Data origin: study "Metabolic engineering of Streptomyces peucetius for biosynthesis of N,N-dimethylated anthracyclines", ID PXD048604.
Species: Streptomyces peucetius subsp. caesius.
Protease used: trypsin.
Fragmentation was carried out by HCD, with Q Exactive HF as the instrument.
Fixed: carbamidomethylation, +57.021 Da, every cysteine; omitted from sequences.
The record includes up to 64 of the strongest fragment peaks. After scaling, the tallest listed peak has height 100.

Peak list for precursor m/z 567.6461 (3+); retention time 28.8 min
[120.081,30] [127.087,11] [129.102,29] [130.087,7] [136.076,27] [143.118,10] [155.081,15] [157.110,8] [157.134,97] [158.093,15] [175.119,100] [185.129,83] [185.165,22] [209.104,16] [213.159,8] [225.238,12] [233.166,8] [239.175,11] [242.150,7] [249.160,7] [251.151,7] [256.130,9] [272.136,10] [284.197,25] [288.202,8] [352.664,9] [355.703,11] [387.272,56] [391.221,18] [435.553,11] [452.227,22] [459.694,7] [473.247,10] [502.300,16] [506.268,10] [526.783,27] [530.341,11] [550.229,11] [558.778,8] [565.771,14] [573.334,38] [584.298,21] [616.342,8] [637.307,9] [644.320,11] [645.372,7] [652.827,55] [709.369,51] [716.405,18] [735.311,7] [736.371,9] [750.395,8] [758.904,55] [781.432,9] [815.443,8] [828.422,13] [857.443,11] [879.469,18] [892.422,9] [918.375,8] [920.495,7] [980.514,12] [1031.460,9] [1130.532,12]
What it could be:
#1 ALVIHDRDAHADVLR, 99%
Elemental formula: C73H121N25O22
Calculated monoisotopic mass: 1699.9118 Da
Precursor error: +2.7 ppm
Source protein: TatD family hydrolase (OGH68_14575, A0ABY6I6F9)
Location: 170-184
Taxon: Streptomyces peucetius
Precursor neutral mass: 1699.916 Da
Residues the ladder does not order: R7-D8
Peak assignments:
mz,ion
157.110,y1-18
157.134,a2
158.093,y1-17
175.119,y1
185.129,b2
185.165,internal LV-28
209.104,internal AH
213.159,internal LV
251.151,internal IH
272.136,internal DR
284.197,b3
288.202,y2
355.703,y6^2
387.272,y3
391.221,y7^2
473.247,y12^3
502.300,y4
506.268,y13^3
526.783,y9^2
573.334,y5
584.298,y10^2
652.827,y11^2
709.369,y12^2
750.395,y13-17^2
758.904,y13^2
781.432,y7
815.443,y14^2
920.495,b8